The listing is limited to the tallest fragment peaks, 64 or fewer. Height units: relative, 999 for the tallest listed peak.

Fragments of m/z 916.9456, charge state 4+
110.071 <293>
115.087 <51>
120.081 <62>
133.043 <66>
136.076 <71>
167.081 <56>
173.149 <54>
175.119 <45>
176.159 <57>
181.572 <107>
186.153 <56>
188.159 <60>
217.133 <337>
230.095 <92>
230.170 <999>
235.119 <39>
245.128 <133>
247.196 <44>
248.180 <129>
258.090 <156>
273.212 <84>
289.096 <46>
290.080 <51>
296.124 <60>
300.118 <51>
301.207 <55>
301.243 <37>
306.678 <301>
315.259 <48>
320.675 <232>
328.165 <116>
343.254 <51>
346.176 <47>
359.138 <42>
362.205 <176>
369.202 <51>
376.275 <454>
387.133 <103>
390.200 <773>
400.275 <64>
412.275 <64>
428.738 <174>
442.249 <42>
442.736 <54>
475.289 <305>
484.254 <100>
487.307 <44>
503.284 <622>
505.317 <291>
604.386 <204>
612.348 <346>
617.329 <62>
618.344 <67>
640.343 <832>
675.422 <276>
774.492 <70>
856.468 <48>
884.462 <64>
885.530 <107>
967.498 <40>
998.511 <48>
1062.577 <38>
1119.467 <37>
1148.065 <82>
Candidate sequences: {"[TMT6plex]-C[Carbamidomethyl]IHPFTPC[Carbamidomethyl]EPSDYERNQELC[Carbamidomethyl]QVAVEK[TMT6plex]": "very likely, 90%"}
Mods: a TMT 6/10/11-plex tag on the N-terminus, carbamidomethylation on C1, carbamidomethylation on C8, carbamidomethylation on C20 and a TMT 6/10/11-plex tag on K26
Formula: C152[13C]8H248N40[15N]2O50S3
Theoretical neutral mass: 3663.7526 Da
Precursor mass error: +0.2 ppm
Measured neutral mass: 3663.753 Da
Residues the ladder does not order: T6-L19, C20-Q21
Fragment assignments: Imm-H = 110.071, Imm-F = 120.081, Imm-C(cam) = 133.043, Imm-Y = 136.076, internal PF-CO = 217.133, internal PC[Carbamidomethyl]-CO = 230.095, whole tag = 230.170, internal HP = 235.119, internal PF = 245.128, internal PC[Carbamidomethyl] = 258.090, internal C[Carbamidomethyl]Q = 289.096, internal C[Carbamidomethyl]E = 290.080, internal PSD = 300.118, b3(2+) = 320.675, internal PFT-H2O = 328.165, internal PFT = 346.176, internal TPC[Carbamidomethyl] = 359.138, a1 = 362.205, b4(2+) = 369.202, y1 = 376.275, internal PC[Carbamidomethyl]E = 387.133, b1 = 390.200, b5(2+) = 442.736, a2 = 475.289, b6-H2O(2+) = 484.254, y2-H2O = 487.307, b2 = 503.284, y2 = 505.317, y3 = 604.386, a3 = 612.348, b3 = 640.343, y4 = 675.422, y5 = 774.492, a5 = 856.468, b5 = 884.462, y6-NH3 = 885.530, b6-H2O = 967.498, y7 = 1062.577

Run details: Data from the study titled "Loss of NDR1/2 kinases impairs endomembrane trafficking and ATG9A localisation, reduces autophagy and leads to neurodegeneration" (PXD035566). Organism(s): Mus musculus. Recorded for this sample: strain: C57BL/6J background; material: hippocampus; time: postnatal day 20; extract: total proteome (phospho-enrichment flow-through), high-pH reversed-phase fraction; tmt mix: 5 control and 5 Ndr1/2 double knockout hippocampi; fraction: high-pH fraction 4. The sample was digested using trypsin. Acquisition details: instrument Orbitrap Eclipse, fragmentation HCD.